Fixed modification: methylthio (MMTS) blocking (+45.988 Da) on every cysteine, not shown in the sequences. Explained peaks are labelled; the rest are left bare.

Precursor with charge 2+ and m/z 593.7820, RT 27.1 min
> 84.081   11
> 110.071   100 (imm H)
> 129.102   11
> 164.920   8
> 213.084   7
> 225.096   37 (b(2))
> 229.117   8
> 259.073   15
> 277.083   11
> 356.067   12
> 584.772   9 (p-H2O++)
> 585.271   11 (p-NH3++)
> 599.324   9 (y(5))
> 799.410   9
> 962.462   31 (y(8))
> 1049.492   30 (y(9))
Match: HSYAQ[Deamidated]SSHIR - 85%
PTMs: deamidation on Q5
Elemental formula: C50H75N17O17
Theoretical neutral mass: 1185.5527 Da
Measured neutral mass: 1185.549 Da
Residues the ladder does not order: Y3-Q5, S6-R10

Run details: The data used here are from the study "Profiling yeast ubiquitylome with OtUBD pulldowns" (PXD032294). The biological material was derived from Saccharomyces cerevisiae. Yeast grown in YPD to mid-log phase and lysed by cryogrinding with NEM. Lysate was native or urea-denatured, then pulled down with OtUBD or control resin and eluted with glycine pH 2.5. Proteins were MMTS-alkylated, trypsin-digested and analysed by LC-MS/MS on a Q Exactive. Conditions of this sample: material: whole cell lysate, affinity pulldown eluate; medium: YPD; time: mid-exponential phase. For digestion, trypsin was used. Spectrometer: Q Exactive.